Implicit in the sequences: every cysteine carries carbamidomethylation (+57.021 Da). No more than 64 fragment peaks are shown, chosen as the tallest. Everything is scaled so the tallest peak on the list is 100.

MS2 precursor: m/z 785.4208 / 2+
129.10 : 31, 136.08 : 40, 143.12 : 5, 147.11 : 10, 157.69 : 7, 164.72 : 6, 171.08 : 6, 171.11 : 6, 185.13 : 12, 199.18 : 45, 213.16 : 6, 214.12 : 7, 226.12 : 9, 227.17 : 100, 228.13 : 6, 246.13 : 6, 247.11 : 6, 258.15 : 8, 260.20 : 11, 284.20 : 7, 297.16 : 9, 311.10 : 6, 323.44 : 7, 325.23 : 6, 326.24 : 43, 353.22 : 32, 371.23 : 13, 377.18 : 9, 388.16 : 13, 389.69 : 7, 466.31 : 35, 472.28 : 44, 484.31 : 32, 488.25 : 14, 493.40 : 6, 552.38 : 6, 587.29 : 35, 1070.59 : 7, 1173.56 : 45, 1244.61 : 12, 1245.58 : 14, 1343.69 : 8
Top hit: LLVAPQELSDEDIK, probability 0.90
Molecular formula: C69H116N16O25 | Precursor error: -1.7 ppm | Bond coverage: 5 of 13 | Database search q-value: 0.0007 | Order taken from the database: P5-D12
Assignments: y1-H2O at 129.10; int(VA-CO) at 143.12; y1 at 147.11; int(VA) at 171.11; a2 at 199.18; int(LV) at 213.16; int(PQ) at 226.12; b2 at 227.17; y2 at 260.20; int(LVA) at 284.20; int(APQ) at 297.16; b3 at 326.24; y10++ at 587.29; y10 at 1173.56; y11 at 1244.61

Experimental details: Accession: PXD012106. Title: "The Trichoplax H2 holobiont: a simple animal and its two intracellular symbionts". Species of origin: Trichoplax sp. H2. Recorded for this sample: material: whole animals. Digested with trypsin. Fragmentation: HCD; instrument: Q Exactive.